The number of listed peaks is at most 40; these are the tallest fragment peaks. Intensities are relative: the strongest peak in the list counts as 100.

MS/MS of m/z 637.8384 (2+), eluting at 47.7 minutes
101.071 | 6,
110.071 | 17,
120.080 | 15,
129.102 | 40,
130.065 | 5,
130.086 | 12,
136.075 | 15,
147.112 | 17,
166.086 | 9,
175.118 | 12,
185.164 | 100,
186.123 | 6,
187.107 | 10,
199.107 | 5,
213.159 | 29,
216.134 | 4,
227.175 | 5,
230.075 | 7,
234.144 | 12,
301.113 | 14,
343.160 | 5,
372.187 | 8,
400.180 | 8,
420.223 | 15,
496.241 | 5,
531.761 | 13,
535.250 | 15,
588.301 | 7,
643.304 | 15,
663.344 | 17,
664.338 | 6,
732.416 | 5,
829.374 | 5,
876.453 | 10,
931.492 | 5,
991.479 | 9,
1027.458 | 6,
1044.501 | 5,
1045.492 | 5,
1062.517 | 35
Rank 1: VIADNVKDWSK
P(correct): 0.99
Mods: none | Calculated mass: 1273.6667 Da | Precursor mass error: -3.5 ppm | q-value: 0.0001 | From protein: Triosephosphate isomerase (TPI1, P60174) | Location: 150-160 | Observed mass: 1273.662 Da | Residues whose order the peaks leave open: N5-V6
Fragment annotation: {"a2": 185.164, "y1-H2O": 129.102, "y9": 1062.517, "b2": 213.159, "y5": 663.344, "y1": 147.112, "y4": 535.250, "y3": 420.223, "internal-ADN": 301.113, "y9++": 531.761, "y1-NH3": 130.086, "y2": 234.144, "y7": 876.453, "y8": 991.479, "internal-ADNV": 400.180, "internal-DN": 230.075, "y10++": 588.301, "y9-NH3": 1045.492, "y9-H2O": 1044.501, "y8++": 496.241, "y2-H2O": 216.134}

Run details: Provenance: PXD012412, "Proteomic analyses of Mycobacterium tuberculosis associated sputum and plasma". The study covers Mycobacterium tuberculosis and Homo sapiens. Recorded for this sample: extract: FASP tryptic digest. Proteolytic enzyme: trypsin. Instrument used: Q Exactive. Fragmentation used: HCD.